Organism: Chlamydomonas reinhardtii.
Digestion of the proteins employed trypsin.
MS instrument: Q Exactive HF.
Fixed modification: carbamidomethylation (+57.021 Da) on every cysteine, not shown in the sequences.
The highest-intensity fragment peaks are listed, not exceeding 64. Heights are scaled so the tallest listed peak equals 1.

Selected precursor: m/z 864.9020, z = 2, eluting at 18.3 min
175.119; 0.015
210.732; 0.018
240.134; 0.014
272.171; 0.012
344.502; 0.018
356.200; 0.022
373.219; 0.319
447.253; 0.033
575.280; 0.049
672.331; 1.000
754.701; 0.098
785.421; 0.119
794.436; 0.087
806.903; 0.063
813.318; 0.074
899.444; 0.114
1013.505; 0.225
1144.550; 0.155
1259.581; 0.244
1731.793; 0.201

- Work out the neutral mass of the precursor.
  By the relation M = (m/z − 1.00728) × 2, M is 1727.789 Da.

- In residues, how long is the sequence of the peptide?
  Residues: 18.

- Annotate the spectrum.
  y1 175.12
y3 373.22
y5 575.28
y6 672.33
y7 785.42
y8 899.44
y9 1013.51
y10 1144.55
y11 1259.58
y3-NH3 356.20
b10-NH3 813.32

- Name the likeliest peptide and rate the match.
  #1 LGGGGGADMNNLPSDPTR [99%]